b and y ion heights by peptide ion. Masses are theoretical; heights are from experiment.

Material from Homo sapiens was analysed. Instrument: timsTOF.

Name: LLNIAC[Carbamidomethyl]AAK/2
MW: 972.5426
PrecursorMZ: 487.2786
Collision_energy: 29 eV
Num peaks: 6
449.218 74 y4
520.255 100 y5
633.339 49 y6
747.382 24 y7
756.407 64 b7
860.466 83 y8

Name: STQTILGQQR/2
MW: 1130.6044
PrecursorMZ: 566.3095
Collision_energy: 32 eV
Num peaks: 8
317.146 23 b3
431.236 25 y3
488.258 19 y4
531.277 16 b5
601.342 100 y5
714.426 47 y6
815.473 42 y7
943.532 18 y8

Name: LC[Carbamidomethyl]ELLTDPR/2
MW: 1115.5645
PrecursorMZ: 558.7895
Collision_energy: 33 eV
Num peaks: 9
272.172 100 y2
274.122 41 b2
403.165 54 b3
488.246 73 y4
516.249 47 b4
601.330 55 y5
714.414 81 y6
843.457 45 y7
1003.488 54 y8

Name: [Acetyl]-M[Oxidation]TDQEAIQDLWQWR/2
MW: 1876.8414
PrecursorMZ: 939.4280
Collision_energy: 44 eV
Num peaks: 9
361.198 100 y2
489.257 45 y3
675.336 82 y4
788.420 35 y5
903.447 53 y6
1031.506 54 y7
1144.590 41 y8
1215.627 35 y9
1344.670 33 y10

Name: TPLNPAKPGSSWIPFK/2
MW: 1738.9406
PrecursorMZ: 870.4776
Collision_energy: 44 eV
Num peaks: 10
391.234 42 y3
426.235 100 b4
504.318 62 y4
594.325 86 b6
722.420 86 b7
864.461 78 y7
921.483 9 y8
1018.536 50 y9
1146.631 66 y10
1541.848 19 y14

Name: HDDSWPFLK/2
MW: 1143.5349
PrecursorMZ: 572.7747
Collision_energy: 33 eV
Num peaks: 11
253.093 69 b2
260.197 52 y2
455.152 38 b4
504.318 35 y4
641.231 68 b5
690.397 100 y5
738.284 55 b6
777.429 67 y6
885.353 44 b7
892.456 61 y7
1007.483 21 y8

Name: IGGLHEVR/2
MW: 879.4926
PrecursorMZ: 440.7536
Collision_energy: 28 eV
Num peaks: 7
228.134 52 b3
341.218 42 b4
403.230 82 y3
478.277 30 b5
540.289 37 y4
706.388 19 b7
767.416 100 y7

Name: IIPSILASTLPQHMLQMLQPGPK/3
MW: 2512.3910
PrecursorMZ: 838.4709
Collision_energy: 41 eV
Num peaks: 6
708.465 71 b7
898.482 81 y8
903.474 45 y16++
938.992 88 y17++
995.534 39 y18++
1144.119 100 y21++

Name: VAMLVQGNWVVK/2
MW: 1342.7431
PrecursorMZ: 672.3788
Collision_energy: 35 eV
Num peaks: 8
246.181 98 y2
302.153 50 b3
415.237 82 b4
531.329 93 y4
645.372 71 y5
702.393 82 y6
830.452 100 y7
929.520 52 y8

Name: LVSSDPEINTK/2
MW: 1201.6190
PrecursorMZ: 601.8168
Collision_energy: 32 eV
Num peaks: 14
213.160 12 b2
300.192 18 b3
362.203 37 y3
475.287 18 y4
502.251 15 b5
604.330 18 y5
701.383 97 y6
728.346 9 b7
816.410 31 y7
841.430 5 b8
903.442 16 y8
955.473 3 b9
990.474 100 y9
1089.542 6 y10